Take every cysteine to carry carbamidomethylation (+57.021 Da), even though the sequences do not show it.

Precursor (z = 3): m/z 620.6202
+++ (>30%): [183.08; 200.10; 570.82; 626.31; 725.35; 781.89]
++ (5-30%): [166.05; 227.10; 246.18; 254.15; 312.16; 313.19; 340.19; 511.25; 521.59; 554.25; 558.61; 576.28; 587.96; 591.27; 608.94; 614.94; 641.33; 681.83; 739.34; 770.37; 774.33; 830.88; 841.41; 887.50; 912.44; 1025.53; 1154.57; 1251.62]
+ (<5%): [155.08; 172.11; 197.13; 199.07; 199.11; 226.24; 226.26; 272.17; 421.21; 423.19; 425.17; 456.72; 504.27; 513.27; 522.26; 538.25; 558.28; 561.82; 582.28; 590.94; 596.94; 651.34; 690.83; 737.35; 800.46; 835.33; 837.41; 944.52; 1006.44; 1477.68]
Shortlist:
1. AQIS[Phospho]EPELAAEHEEVK: 99%
Modifications: phosphorylation on S4
Formula: C76H123N20O32P
Calculated mass: 1858.8350 Da
Share of listed intensity explained: 73%
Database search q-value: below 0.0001
Order not fixed by the main ion series: V15-K16
Peak assignments: {"y2+": 246.18, "y4+": 504.27, "y5+": 641.33, "y6+": 770.37, "y7+": 841.41, "y7++": 421.21, "y8+": 912.44, "y8++": 456.72, "y9+": 1025.53, "y9++": 513.27, "y10+": 1154.57, "y11+": 1251.62, "y11++": 626.31, "y12++": 690.83, "y13++": 774.33, "y14++": 830.88, "y14+++": 554.25, "y15+++": 596.94, "b2+": 200.10, "b3+": 313.19, "b7+": 835.33, "y12-H2O++": 681.83, "y13-H3PO4++": 725.35, "y14-H3PO4++": 781.89, "b2-NH3+": 183.08, "b5-H3PO4+": 511.25, "b7-H3PO4+": 737.35, "a2+": 172.11, "p-H3PO4+++": 587.96, "p-NH3+++": 614.94, "internal-EP-CO": 199.11, "internal-EP": 227.10, "internal-PEL": 340.19}

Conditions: Organism: Arabidopsis thaliana. Sample conditions: strain: Col-0; genotype: wild type; material: shoot; treatment: abscisic acid (ABA); dose: 50 µM; time: 90 min; extract: phosphopeptide enrichment (HAMMOC). Digestion: trypsin. Peptides were fragmented with HCD and the spectra were recorded on Q Exactive.